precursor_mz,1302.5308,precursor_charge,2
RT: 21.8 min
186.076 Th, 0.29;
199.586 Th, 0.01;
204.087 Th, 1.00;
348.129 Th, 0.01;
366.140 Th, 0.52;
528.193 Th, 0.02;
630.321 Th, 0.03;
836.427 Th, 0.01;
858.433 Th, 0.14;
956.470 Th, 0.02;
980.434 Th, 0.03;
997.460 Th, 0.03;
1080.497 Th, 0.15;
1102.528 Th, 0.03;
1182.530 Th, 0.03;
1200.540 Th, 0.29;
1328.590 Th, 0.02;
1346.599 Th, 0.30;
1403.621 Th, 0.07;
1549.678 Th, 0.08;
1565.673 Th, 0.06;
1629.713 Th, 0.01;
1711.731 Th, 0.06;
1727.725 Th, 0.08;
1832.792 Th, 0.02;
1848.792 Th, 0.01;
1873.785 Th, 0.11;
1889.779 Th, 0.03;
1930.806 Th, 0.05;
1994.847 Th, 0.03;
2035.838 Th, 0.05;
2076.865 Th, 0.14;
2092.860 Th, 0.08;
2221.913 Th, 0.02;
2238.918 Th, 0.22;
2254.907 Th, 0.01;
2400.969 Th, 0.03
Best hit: not identified

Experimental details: Digestion was done with trypsin. The mass spectrometer used was Q Exactive HF, with CID as the fragmentation method.